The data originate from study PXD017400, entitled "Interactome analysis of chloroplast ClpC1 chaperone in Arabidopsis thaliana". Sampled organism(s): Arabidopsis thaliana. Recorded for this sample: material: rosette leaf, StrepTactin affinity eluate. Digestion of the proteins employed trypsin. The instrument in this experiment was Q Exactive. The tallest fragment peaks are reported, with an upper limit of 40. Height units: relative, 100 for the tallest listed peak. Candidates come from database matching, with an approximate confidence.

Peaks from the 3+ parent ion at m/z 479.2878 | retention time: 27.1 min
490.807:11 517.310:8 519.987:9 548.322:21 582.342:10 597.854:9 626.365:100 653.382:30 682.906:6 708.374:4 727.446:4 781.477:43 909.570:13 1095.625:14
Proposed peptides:
  AIGVDAKKAFLFR | 99%
PTMs: none
Molecular formula: C68H110N18O16
Precursor mass error: +4.8 ppm
From protein: Chloroplast stem-loop binding protein of 41 kDa a, chloroplastic (CSP41A, Q9LYA9)
Protein positions: 332-344
Order not fixed by the main ion series: F10-R13
Labelled peaks:
490.807 11 y8²⁺
517.310 8 unknown
519.987 9 unknown
548.322 21 y9²⁺
582.342 10 y4
597.854 9 y10²⁺
626.365 100 y11²⁺
653.382 30 y5
682.906 6 y12²⁺
708.374 4 unknown
727.446 4 unknown
781.477 43 y6
909.570 13 y7
1095.625 14 y9